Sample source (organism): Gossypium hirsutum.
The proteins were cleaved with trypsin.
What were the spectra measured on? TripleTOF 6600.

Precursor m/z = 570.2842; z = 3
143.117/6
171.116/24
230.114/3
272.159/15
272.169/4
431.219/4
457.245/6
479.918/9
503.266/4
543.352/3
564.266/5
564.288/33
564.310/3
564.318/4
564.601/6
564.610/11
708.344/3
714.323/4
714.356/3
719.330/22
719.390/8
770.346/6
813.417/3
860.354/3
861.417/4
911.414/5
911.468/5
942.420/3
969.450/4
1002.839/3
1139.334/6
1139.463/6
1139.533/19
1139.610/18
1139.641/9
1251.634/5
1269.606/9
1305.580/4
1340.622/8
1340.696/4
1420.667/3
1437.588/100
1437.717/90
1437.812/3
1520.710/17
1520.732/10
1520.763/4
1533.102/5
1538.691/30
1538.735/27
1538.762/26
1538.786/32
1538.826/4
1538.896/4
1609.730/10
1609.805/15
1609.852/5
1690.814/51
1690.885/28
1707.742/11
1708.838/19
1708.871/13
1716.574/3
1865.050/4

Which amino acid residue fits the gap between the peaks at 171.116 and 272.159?
The gap comes to 101.043. The residue that fits is threonine (T), residue mass 101.048.

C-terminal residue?
R, arginine.

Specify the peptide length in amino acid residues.
15 amino acid residues.

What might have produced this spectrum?
VATPAQAQEVHC(cam)ELR (confidence 0.95)

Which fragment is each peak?
1437.717 y12, 564.288 precursor-H2O(3+), 1538.735 y13, 171.116 b2, 1609.805 y14, 272.159 b3, 564.610 precursor-NH3(3+), 1520.732 y13-H2O, 1269.606 y10, 1340.622 y11, 143.117 a2, 714.323 y5, 1420.667 y12-NH3, 813.417 y6

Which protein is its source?
Triosephosphate isomerase, cytosolic (D2D303), residues 176 to 190; the same sequence is also encoded elsewhere (other genes: 6).

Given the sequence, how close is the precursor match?
Calculated m/z: 570.2860; error: -3.2 ppm.

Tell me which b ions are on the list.
b2 and b3.

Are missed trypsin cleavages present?
No site was missed.